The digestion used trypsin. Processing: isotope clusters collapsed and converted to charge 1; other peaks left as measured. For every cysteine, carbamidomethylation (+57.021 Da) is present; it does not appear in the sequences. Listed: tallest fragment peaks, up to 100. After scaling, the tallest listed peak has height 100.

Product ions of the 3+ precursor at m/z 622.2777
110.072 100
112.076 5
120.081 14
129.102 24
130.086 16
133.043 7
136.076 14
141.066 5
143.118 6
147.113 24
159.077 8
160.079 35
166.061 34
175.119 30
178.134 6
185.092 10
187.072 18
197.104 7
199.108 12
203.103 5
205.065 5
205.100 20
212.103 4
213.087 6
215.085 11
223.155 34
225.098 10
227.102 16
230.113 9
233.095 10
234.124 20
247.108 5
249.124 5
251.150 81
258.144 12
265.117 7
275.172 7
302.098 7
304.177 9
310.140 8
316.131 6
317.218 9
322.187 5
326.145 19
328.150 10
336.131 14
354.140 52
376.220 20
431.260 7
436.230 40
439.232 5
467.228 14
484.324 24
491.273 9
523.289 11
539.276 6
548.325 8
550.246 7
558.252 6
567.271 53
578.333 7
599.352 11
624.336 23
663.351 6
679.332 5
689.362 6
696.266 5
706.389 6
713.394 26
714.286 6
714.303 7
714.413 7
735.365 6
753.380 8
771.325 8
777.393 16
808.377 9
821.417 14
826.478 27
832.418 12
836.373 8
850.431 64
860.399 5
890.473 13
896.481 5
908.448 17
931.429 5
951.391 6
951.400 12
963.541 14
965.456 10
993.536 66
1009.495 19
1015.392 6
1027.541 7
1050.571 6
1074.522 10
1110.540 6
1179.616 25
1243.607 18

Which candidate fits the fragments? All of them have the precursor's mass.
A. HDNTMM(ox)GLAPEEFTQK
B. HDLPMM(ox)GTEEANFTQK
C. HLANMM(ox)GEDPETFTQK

C, which is HLANMM(ox)GEDPETFTQK. Looking at matched b and y ions, we get 4 for A, 4 for B and 15 for C.

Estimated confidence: 0.99
Annotated peaks: 110.072 imm. H, 120.081 imm. F, 129.102 y1-18, 130.086 y1-17, 147.113 y1, 223.155 a2, 251.150 b2, 258.144 y2-17, 275.172 y2, 302.098 int. GED, 304.177 b3-18, 310.140 int. PET-18, 322.187 b3, 328.150 int. PET, 376.220 y3, 436.230 b4, 523.289 y4, 539.276 a5, 550.246 b5-17, 567.271 b5, 624.336 y5, 714.303 b6, 735.365 y6-18, 753.380 y6, 771.325 b7, 832.418 y7-18, 836.373 b8-64, 850.431 y7, 951.400 b9-64, 965.456 y8, 1015.392 b9